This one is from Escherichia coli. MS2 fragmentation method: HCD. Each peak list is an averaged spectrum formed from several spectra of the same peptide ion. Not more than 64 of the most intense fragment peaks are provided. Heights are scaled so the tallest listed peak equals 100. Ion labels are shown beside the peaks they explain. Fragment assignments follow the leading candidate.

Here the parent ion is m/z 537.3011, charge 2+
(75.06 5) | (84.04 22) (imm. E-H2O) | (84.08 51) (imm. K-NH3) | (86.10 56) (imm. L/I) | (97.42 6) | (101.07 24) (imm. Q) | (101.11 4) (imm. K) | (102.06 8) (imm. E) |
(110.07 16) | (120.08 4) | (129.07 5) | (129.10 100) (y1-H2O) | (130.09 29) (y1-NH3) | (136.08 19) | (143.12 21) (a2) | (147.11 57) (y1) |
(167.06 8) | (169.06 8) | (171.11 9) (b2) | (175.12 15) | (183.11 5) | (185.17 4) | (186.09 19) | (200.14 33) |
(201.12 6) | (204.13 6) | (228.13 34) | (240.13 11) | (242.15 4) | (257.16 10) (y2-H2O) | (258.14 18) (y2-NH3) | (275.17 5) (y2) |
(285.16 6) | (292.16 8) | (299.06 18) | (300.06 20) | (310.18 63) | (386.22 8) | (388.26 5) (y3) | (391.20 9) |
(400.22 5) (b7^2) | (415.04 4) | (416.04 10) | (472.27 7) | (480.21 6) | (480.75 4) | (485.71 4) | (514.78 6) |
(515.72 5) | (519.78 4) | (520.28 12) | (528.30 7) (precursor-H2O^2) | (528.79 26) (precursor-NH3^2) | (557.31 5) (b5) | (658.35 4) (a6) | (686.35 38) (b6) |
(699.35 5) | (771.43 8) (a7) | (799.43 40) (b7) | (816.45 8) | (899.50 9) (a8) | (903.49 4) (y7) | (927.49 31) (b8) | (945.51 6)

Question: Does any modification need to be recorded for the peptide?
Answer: Modifications to report: none.

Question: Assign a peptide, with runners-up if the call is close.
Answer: GLTREELQK, 0.99

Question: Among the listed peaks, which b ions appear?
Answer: b2, b5, b6, b7 and b8.